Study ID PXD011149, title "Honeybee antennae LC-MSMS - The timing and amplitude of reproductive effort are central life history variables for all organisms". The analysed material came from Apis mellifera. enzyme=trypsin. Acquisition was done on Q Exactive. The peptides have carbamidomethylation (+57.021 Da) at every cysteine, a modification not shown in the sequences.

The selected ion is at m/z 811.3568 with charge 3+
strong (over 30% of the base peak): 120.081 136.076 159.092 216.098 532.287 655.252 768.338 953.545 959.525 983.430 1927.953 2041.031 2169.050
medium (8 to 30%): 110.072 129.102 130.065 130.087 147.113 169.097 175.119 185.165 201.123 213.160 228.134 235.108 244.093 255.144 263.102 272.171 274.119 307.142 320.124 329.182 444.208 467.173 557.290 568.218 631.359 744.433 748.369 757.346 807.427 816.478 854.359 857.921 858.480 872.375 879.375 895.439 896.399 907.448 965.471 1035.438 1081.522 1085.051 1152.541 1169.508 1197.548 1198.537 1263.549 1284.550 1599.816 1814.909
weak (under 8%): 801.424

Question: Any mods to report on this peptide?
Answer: No, there is none to report.

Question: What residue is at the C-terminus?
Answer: K = lysine.

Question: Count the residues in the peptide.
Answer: Number of residues: 20.

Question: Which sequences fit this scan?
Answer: PASSWLDDYIDWSQLSTCCK
Confidence: 0.99

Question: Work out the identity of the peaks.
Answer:
| m/z | ion |
|---|---|
| 147.113 | y1 |
| 307.142 | y2 |
| 467.173 | y3 |
| 568.218 | y4 |
| 655.252 | y5 |
| 768.338 | y6 |
| 896.399 | y7 |
| 983.430 | y8 |
| 1169.508 | y9 |
| 169.097 | b2 |
| 757.346 | b7 |
| 872.375 | b8 |
| 1035.438 | b9 |
| 1263.549 | b11 |
| 129.102 | y1-H2O |
| 130.087 | y1-NH3 |
| 879.375 | y7-NH3 |
| 854.359 | b8-H2O |
| 228.134 | a3 |
| 329.182 | int. SQL |
| 136.076 | Y immonium |
| 159.092 | W immonium |